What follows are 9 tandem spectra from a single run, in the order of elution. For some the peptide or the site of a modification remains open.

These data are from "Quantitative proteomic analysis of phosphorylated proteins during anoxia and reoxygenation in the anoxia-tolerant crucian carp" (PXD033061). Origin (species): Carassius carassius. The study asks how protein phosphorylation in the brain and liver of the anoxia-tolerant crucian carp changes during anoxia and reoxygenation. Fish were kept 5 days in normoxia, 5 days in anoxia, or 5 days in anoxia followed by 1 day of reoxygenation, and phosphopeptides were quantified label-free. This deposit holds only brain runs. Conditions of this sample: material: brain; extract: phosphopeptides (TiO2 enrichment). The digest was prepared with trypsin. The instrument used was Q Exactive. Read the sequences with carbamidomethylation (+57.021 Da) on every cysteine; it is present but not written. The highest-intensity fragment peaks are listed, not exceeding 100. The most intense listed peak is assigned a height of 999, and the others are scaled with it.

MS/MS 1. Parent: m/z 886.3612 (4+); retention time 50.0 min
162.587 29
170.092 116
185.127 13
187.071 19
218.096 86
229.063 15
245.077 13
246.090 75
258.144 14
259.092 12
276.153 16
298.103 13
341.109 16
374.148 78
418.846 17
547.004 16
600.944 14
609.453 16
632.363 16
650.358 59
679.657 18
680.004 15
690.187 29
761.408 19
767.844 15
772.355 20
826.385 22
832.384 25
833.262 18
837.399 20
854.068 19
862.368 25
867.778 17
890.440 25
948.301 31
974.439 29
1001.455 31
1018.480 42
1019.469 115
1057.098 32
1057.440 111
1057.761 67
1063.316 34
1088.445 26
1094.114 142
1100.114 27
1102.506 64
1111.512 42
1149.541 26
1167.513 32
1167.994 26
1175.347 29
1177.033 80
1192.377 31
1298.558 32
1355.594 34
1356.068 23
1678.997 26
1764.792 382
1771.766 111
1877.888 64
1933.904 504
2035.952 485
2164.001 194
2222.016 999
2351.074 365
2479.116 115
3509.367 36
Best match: NMQGGDDDDDEEGETGLTEEEKEEEEKEVEK
How sure: 0.99
Matched intensity: 63%
Peak labels:
* 2222.02 = y19
* 2035.95 = y17
* 1764.79 = y14
* 2351.07 = y20
* 1019.47 = y8
* 1057.44 = y28^3 M+1
* 218.10 = a2
* 374.15 = b3
* 246.09 = b2
* 1877.89 = y15
* 1102.51 = y19-18^2
* 1111.51 = y19^2
* 1018.48 = y17^2
* 1355.59 = y23^2
* 1063.32 = b10
* 1057.10 = y28^3
* 1167.51 = y20-17^2
* 1192.38 = b11
* 948.30 = b9
* 1175.35 = b11-17
* 890.44 = y7
* 832.38 = y13^2
* 187.07 = internal EG
* 761.41 = y6
* 833.26 = b8
* 276.15 = y2
* 632.36 = y5
* 767.84 = y12^2
* 229.06 = b2-17
* 258.14 = y2-18
* 245.08 = internal DE
* 259.09 = internal EE

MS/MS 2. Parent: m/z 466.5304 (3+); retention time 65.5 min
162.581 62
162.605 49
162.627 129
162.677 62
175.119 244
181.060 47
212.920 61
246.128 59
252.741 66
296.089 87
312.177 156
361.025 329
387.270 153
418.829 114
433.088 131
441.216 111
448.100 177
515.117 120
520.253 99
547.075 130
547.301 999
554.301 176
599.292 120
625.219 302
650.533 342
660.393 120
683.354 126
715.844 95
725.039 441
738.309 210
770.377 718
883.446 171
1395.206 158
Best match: MS(+79.97)TDLSELEHR
How sure: 0.85
Alternatives: MST(+79.97)DLSELEHR (0.15)
Matched intensity: 29%
Peak labels for the leading candidate:
* 770.38 = y6
* 175.12 = y1
* 554.30 = y4
* 883.45 = y7
* 312.18 = y2
* 683.35 = y5
* 515.12 = b4
* 441.22 = y3

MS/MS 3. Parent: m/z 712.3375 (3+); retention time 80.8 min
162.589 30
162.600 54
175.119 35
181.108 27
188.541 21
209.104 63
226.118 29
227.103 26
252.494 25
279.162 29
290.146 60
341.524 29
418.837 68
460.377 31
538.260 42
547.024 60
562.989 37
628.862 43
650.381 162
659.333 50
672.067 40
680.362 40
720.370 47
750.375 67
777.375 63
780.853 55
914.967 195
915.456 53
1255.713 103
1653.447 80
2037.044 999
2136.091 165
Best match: HALTDIS(+79.97)PSDKLASTLDDR
How sure: 0.90
Matched intensity: 23%
Peak labels:
* 914.97 = y17-98^2
* 750.38 = y14-98^2
* 777.38 = y7
* 209.10 = b2
* 290.15 = y2
* 659.33 = y12^2
* 720.37 = b7-98
* 538.26 = b5
* 175.12 = y1
* 181.11 = a2

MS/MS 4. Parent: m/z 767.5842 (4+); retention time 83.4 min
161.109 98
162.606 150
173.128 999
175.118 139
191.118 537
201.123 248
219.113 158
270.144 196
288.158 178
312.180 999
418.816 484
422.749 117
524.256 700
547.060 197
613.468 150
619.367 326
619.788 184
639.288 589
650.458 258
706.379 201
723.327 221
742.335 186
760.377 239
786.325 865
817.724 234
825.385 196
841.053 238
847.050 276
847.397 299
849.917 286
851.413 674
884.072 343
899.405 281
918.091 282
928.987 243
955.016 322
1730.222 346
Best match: AFYDSEEERKVEQS(+79.97)NLYIM(+15.99)DPDHR
How sure: 0.70
Alternatives: AFYDS(+79.97)EEERKVEQSNLYIM(+15.99)DPDHR (0.10)
Peak labels for the leading candidate:
* 312.18 = y2
* 786.33 = y6
* 524.26 = y4
* 639.29 = y5
* 191.12 = a2
* 899.41 = y7
* 742.34 = b12^2
* 219.11 = b2
* 175.12 = y1

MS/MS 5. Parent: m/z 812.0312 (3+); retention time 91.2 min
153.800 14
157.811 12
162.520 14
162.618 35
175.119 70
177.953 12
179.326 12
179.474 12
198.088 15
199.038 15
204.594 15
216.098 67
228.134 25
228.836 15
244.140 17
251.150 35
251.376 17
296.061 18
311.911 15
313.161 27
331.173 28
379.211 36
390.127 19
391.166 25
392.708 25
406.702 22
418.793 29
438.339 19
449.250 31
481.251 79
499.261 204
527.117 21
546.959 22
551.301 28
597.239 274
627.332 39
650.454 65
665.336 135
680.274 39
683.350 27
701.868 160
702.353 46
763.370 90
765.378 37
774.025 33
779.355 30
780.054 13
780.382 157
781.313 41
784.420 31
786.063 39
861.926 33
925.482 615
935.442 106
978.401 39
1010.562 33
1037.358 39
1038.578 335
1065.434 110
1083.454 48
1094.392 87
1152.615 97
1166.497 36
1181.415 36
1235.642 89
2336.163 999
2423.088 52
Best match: VAAHTANFLLNTSGGTTT(+79.97)PASS(+79.97)R
How sure: 0.80
Alternatives: VAAHTANFLLNTSGGTTT(+79.97)PAS(+79.97)SR (0.15)
Peak labels for the leading candidate:
* 925.48 = b9
* 1038.58 = b10
* 597.24 = y5
* 499.26 = y5-98
* 665.34 = b7
* 1152.62 = b11
* 1235.64 = b12-18
* 1094.39 = y10
* 175.12 = y1
* 216.10 = internal NT
* 1083.45 = y11-98
* 781.31 = y7-98
* 627.33 = b12^2
* 680.27 = y6-98
* 1037.36 = y9
* 379.21 = b4
* 1181.42 = y11
* 331.17 = y3-98
* 551.30 = b6
* 228.13 = internal LN
* 391.17 = y7-98^2
* 406.70 = b8^2
* 244.14 = y2-98
* 198.09 = internal NT-18

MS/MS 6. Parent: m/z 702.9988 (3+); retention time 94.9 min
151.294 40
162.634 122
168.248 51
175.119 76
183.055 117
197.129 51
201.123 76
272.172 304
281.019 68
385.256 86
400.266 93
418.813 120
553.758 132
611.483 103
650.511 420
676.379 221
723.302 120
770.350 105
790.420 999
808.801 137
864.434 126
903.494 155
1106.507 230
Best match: AALEHTVS(+79.97)ADELNYQLPR
How sure: 0.60
Alternatives: AALEHT(+79.97)VSADELNYQLPR (0.30)
Peak labels for the leading candidate:
* 790.42 = y6
* 272.17 = y2
* 1106.51 = b11-98
* 676.38 = y5
* 553.76 = b11-98^2
* 385.26 = y3
* 201.12 = internal TV
* 175.12 = y1

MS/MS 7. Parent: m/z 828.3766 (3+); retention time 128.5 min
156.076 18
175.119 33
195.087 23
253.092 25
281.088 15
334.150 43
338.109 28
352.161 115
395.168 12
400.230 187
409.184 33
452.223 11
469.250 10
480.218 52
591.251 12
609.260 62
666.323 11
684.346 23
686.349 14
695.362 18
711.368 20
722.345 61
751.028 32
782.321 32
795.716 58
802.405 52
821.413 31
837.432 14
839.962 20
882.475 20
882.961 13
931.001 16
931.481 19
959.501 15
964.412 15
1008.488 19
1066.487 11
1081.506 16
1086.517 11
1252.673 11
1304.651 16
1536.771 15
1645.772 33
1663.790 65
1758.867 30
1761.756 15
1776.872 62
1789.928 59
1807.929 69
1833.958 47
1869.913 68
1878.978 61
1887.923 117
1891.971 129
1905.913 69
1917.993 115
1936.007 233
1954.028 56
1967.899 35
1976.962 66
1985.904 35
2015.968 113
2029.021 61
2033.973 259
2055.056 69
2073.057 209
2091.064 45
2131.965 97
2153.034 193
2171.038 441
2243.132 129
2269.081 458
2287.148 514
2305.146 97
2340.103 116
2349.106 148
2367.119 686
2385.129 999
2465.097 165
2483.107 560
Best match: VDHGAEIVMEALRLS(+79.97)GGTS(+79.97)PQR
How sure: 0.95
Matched intensity: 33%
Peak labels:
* 2483.11 = precursor
* 2171.04 = y20-98
* 2033.97 = y19-98
* 400.23 = y3
* 352.16 = b3
* 2131.97 = y19
* 1905.91 = y17-98
* 1976.96 = y18-98
* 1663.79 = y15-98
* 1776.87 = y16-98
* 609.26 = b6
* 722.35 = b7
* 795.72 = precursor-98^3
* 480.22 = b5
* 802.41 = b15-98^2
* 334.15 = b3-18
* 1985.90 = b19-98
* 175.12 = y1
* 409.18 = b4
* 782.32 = y7
* 821.41 = b8
* 338.11 = internal LS(+79.97)G
* 684.35 = y7-98
* 711.37 = b13^2
* 1304.65 = y12-98
* 1081.51 = b10
* 964.41 = y9-98
* 1761.76 = y15
* 591.25 = b6-18
* 395.17 = internal HGAE
* 1066.49 = y19^2
* 452.22 = a5
* 469.25 = y4-98

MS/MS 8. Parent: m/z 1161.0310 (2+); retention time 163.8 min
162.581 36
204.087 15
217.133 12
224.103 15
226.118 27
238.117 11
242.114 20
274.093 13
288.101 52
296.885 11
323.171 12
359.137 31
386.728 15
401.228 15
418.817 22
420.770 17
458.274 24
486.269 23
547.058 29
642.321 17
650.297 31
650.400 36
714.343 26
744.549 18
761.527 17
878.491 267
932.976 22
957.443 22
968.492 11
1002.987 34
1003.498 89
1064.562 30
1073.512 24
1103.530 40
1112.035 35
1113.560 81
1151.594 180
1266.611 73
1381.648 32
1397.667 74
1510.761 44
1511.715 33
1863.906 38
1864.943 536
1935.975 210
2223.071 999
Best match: S(+79.97)MSAPGSLLMDSWPFRPSFK
How sure: 0.55
Alternatives: SMS(+79.97)APGSLLMDSWPFRPSFK (0.35)
Peak labels for the leading candidate:
* 1864.94 = y16
* 878.49 = y7
* 1935.98 = y17
* 1151.59 = y9
* 1003.50 = y18-17^2
* 1397.67 = y11
* 1266.61 = y10
* 288.10 = b3-98
* 1510.76 = y12
* 1112.04 = precursor-98^2
* 1002.99 = y18-18^2
* 359.14 = b4-98
* 1064.56 = y8
* 226.12 = internal APG
* 957.44 = b10-98
* 932.98 = y16^2
* 242.11 = internal PGS
* 224.10 = internal PGS-18
* 401.23 = internal PFR
* 968.49 = y17^2

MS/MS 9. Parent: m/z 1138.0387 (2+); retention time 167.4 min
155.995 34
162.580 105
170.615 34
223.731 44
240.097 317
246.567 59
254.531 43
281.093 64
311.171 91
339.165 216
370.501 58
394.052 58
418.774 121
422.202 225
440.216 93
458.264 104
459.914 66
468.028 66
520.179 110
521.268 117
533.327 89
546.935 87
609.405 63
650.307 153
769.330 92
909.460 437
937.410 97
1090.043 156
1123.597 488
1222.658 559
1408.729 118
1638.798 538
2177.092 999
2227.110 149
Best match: (+42.01)-AS(+79.97)GVTVDDSVVTIFNDMKVR
How sure: 0.90
Matched intensity: 49%
Peak labels:
* 1222.66 = y10
* 1638.80 = y14
* 1123.60 = y9
* 909.46 = y7
* 240.10 = b3-98
* 339.17 = b4-98
* 520.18 = b5-18
* 440.22 = b5-98
* 769.33 = b8-98
* 533.33 = y4